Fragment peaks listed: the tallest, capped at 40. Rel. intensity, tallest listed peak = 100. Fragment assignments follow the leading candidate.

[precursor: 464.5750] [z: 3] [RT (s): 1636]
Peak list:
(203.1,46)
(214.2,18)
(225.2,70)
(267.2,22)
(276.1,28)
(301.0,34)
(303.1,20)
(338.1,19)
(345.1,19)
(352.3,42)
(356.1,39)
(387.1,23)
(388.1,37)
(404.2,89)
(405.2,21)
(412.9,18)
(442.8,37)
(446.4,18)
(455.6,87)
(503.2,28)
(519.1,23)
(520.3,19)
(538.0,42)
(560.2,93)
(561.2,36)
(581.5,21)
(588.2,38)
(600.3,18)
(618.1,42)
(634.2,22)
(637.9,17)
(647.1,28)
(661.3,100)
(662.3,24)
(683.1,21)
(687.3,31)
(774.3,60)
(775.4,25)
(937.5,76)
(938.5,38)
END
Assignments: 276.1 -> y2 +TR; 404.2 -> y3 +Q; 503.2 -> y4 +V; 560.2 -> y5 +G; 661.3 -> y6 +T; 774.3 -> y7 +L; 937.5 -> y8 +Y; 538.0 -> y9(2+) +H; 581.5 -> y10(2+) +S; 647.1 -> y11(2+) +M; 618.1 -> b5; 387.1 -> y3-NH3; 637.9 -> y11-H2O(2+); 203.1 -> a2; 388.1 -> y7(2+) or y10(3+); 600.3 -> b11-H2O(2+) or b5-H2O; 405.2 -> y3 M+1; 561.2 -> y5 M+1; 662.3 -> y6 M+1; 775.4 -> y7 M+1; 938.5 -> y8 M+1
First choice: VMSHYLTGVQTR (0.99)
Modifications: none | Formula: C60H98N18O18S | Intensity explained: 60% | Cleavages seen: 10 of 11 | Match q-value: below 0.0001 | From protein: Assimilatory nitrate reductase catalytic subunit (nasC, P42434) | Location: 604-615 | Species: Bacillus subtilis

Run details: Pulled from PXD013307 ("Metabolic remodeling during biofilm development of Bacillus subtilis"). Sample: Bacillus subtilis subsp. subtilis NCIB 3610 = ATCC 6051 = DSM 10. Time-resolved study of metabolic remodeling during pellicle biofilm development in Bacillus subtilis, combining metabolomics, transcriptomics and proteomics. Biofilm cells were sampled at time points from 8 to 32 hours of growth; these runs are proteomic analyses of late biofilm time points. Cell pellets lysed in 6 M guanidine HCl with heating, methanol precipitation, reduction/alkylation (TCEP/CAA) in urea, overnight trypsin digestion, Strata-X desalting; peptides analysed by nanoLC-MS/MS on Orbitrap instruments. Peptides were produced with trypsin as the protease. Ion dissociation was performed by HCD. Fragment masses are of low resolution, good to about 0.5 m/z.